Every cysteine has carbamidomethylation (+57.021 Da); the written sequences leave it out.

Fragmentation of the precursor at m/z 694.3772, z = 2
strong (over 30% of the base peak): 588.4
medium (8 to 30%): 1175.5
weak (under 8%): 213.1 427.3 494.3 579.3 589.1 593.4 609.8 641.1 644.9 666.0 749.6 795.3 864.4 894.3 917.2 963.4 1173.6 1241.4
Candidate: VLPDVDGVVEFAK (confidence 99%)
Formula: C64H102N14O20 | Calculated monoisotopic mass: 1386.7395 Da | Precursor error: +0.3 ppm | Explained intensity: 85% | Cleavages seen: 4 of 12 | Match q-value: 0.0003 | Protein's organism: Oryza sativa | Observed mass: 1386.740 Da | Residues whose order the peaks leave open: V1-L2, P3-V5, D6-V8, E10-K13
Annotated peaks: 213.1 b2 | 494.3 y4 | 588.4 y11(2+) | 593.4 y5 | 795.3 b8 | 864.4 y8 | 894.3 b9 | 1175.5 y11

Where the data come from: Sample origin: Oryza sativa. Shotgun proteogenomics of undifferentiated cultured rice cells to build a proteome database that maps peptides to the rice genome and finds novel gene features. Tryptic digests were analysed unfractionated or after strong cation exchange or isoelectric focusing fractionation. Sample details: material: undifferentiated cultured cells; extract: tryptic digest. Proteins were proteolysed with trypsin. Measurements were performed with LTQ Orbitrap as the instrument. MS2 resolution: low (0.5 m/z tolerance).